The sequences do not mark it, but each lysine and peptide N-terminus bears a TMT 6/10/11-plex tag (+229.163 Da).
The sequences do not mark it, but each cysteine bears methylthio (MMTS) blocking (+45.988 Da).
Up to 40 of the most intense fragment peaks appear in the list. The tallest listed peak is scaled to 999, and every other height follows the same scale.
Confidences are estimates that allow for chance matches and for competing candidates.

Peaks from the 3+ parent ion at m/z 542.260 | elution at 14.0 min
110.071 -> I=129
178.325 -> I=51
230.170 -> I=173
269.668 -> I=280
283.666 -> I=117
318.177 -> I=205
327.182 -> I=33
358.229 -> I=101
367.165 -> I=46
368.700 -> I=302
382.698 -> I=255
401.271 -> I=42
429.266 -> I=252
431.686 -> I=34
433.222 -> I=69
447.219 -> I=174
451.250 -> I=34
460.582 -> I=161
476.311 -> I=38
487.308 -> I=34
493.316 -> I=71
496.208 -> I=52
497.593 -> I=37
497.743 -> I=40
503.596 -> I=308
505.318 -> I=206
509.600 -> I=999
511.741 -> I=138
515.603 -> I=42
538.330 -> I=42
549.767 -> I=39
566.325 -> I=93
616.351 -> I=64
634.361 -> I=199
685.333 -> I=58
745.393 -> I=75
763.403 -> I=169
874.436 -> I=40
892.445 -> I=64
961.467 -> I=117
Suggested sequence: QAHS(+79.97)EEEKE
Chance of being right: 0.99
Molecular formula: C59[13C]8H108N15[15N]2O27P
Theoretical neutral mass: 1623.7547 Da
Matched intensity: 72%
Bond coverage: 7 of 8
Protein match: Histidine-rich calcium-binding protein (Hrc, Q9WVE4)
Protein positions: 539-547
Species: Mus musculus
Observed mass: 1623.758 Da
Order not shown by the fragments: K8-E9
Peak identities:
110.071 -> I=129 imm. H
178.325 -> I=51 ?
230.170 -> I=173 cleaved tag
269.668 -> I=280 ?
283.666 -> I=117 b3²⁺
318.177 -> I=205 b4-H3PO4²⁺
327.182 -> I=33 ?
358.229 -> I=101 b1
367.165 -> I=46 b4²⁺
368.700 -> I=302 ?
382.698 -> I=255 b5-H3PO4²⁺
401.271 -> I=42 a2
429.266 -> I=252 b2
431.686 -> I=34 b5²⁺
433.222 -> I=69 ?
447.219 -> I=174 b6-H3PO4²⁺
451.250 -> I=34 ?
460.582 -> I=161 ?
476.311 -> I=38 ?
487.308 -> I=34 y2-H2O
493.316 -> I=71 ?
496.208 -> I=52 b6²⁺
497.593 -> I=37 ?
497.743 -> I=40 ?
503.596 -> I=308 ?
505.318 -> I=206 y2
509.600 -> I=999 precursor-H3PO4³⁺
511.741 -> I=138 b7-H3PO4²⁺
515.603 -> I=42 ?
538.330 -> I=42 a3
549.767 -> I=39 y7-H3PO4²⁺
566.325 -> I=93 b3
616.351 -> I=64 y3-H2O
634.361 -> I=199 y3
685.333 -> I=58 ?
745.393 -> I=75 y4-H2O
763.403 -> I=169 y4
874.436 -> I=40 y5-H2O
892.445 -> I=64 y5
961.467 -> I=117 y6-H3PO4

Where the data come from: Taxon: Mus musculus. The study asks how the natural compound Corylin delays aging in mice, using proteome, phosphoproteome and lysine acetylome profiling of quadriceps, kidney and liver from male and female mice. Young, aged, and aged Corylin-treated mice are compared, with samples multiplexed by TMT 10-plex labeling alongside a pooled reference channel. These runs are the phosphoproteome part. The sample: strain: C57BL/6J; material: quadriceps muscle; extract: TiO2 phosphopeptide enrichment (acetyl-lysine flow-through); sex: male; mixed groups: young, aged, aged + Corylin, pooled reference. Protease: trypsin. Measurements were performed with Orbitrap Fusion Lumos as the instrument.